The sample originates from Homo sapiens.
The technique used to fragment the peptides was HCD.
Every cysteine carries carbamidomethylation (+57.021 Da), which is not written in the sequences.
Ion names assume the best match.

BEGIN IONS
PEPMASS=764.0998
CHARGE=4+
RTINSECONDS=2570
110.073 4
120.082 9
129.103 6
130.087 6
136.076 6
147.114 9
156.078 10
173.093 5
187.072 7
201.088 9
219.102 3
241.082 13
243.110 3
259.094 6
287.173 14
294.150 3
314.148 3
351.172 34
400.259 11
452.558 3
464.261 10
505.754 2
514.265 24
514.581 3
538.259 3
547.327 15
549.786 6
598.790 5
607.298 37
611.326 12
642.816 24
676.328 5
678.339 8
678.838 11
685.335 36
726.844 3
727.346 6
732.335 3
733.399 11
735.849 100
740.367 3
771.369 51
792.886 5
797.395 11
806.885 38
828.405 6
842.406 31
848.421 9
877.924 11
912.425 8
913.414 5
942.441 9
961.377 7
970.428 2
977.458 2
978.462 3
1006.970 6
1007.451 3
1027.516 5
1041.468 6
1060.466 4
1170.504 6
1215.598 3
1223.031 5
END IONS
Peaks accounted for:
y1: 147.114
y2: 294.150
y3: 351.172
y4: 464.261
y5: 611.326
y6: 740.367
y7: 797.395
y8: 912.425
y9: 1041.468
y10: 1170.504
b8: 1027.516
b8++: 514.265
b9++: 549.786
b10++: 607.298
b11++: 642.816
b12++: 678.339
b12+++: 452.558
b13++: 735.849
b14++: 771.369
b14+++: 514.581
b15++: 806.885
b15+++: 538.259
b16++: 842.406
b17++: 877.924
b18++: 942.441
b19++: 1006.970
y1-H2O: 129.103
y1-NH3: 130.087
y3-CH4SO: 287.173
y4-CH4SO: 400.259
y5-CH4SO: 547.327
y8-CH4SO: 848.421
y9-CH4SO: 977.458
b8-NH3++: 505.754
b10-NH3++: 598.790
b13-H2O++: 726.844
internal-AE-CO: 173.093
internal-DA: 187.072
internal-AE: 201.088
internal-EE-H2O: 241.082
internal-EE: 259.094
imm(F): 120.082
b12++ M+1: 678.838
y9-CH4SO M+1: 978.462
Candidate: RLREEEVDADAADAAAAEEEDGEFLGM(ox)K - 99%
Modified residues: oxidation on M27
Error: +4.4 ppm
Intensity explained: 82%
Protein: Protein YIPF3 (YIPF3, Q9GZM5)
Position in protein: 56-83
Protein's organism: Homo sapiens
Stretches of unproven order: R1-D8